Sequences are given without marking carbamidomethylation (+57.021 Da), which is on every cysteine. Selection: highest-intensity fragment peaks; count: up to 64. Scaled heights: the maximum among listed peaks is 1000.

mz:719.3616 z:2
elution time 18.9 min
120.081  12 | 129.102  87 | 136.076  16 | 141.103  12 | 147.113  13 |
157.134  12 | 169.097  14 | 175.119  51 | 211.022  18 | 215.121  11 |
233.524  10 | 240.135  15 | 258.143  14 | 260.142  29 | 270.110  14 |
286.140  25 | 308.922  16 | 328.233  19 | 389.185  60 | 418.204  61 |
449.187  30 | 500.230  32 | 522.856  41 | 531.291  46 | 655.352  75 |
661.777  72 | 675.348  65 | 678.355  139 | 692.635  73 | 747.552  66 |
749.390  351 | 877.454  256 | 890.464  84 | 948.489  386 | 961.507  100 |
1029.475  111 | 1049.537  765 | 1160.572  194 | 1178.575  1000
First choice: MKETAQAFLGADR
Match confidence: firm, 99%
Competing matches: none
Modified residues: none
Matched intensity: 77%
Backbone bonds with an ion: 9 of 12
Precursor neutral mass: 1436.709 Da
Order not fixed by the main ion series: M1-K2, G10-D12
Annotated peaks:
  120.081 imm. F
  175.119 y1
  240.135 KE-H2O internal
  258.143 KE internal
  260.142 b2
  389.185 b3
  418.204 y4
  531.291 y5
  678.355 y6
  749.390 y7
  877.454 y8
  948.489 y9
  1049.537 y10
  1160.572 y11-H2O
  1178.575 y11

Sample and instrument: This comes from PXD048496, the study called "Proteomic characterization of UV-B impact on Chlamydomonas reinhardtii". Organism of origin: Chlamydomonas reinhardtii. The study examines how UV-B exposure changes the proteome of the green alga Chlamydomonas reinhardtii, with attention to photoprotection and light-harvesting complex proteins. Cells were exposed to UV-B or kept under a UV-B-blocking filter, both under dim white light, for 16 h, in three biological replicates each. Experimental condition: material: cells, membrane-enriched pellet; treatment: control (UV-B blocked); time: 16 h; medium: High Salt Medium. Protein digestion was performed with trypsin. Which instrument? Q Exactive HF.